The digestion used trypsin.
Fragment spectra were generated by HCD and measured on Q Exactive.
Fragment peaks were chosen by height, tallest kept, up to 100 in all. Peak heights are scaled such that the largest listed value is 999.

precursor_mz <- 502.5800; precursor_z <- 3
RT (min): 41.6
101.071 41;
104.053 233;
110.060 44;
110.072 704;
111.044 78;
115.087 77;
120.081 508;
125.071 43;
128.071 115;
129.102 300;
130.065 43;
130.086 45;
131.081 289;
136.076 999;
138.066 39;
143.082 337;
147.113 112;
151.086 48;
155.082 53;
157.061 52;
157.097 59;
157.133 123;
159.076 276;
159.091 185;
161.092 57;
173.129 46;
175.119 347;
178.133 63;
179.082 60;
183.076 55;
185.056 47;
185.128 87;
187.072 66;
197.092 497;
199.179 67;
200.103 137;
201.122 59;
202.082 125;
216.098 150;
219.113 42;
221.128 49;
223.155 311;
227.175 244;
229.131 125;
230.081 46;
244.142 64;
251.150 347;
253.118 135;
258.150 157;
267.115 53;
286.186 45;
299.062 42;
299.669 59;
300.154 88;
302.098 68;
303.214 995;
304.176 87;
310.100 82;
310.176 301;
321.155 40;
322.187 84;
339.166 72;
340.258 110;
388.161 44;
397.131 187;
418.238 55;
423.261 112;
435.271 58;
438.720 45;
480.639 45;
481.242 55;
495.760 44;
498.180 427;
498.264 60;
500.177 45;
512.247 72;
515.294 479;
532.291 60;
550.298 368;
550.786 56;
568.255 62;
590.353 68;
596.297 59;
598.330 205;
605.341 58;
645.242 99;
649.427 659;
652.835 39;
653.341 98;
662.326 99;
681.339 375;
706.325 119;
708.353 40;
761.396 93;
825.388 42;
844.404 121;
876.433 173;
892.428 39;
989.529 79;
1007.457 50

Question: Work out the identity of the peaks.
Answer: 175.119 (y1 +R), 303.214 (y2 +K), 418.238 (y3 +D), 515.294 (y4 +P), 258.150 (y4^2), 662.326 (y5 +M[Oxidation]), 825.388 (y6 +Y), 251.150 (b2 +HL), 322.187 (b3 +A), 435.271 (b4 +L), 550.298 (b5 +D), 681.339 (b6 +M), 844.404 (b7 +Y), 286.186 (y2-17), 498.264 (y4-17), 598.330 (y5-64), 761.396 (y6-64), 892.428 (y7-64), 1007.457 (y8-64), 304.176 (b3-18), 532.291 (b5-18), 223.155 (a2), 653.341 (a6), 300.154 (internal ALD), 104.053 (immonium M), 110.072 (immonium H), 136.076 (immonium Y)

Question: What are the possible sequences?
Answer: HLALDMYM[Oxidation]PDKR
Posterior probability: 99%
Alternatives: none close

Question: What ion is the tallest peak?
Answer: m/z 136.076 is assigned as immonium Y, that is, the immonium ion of tyrosine.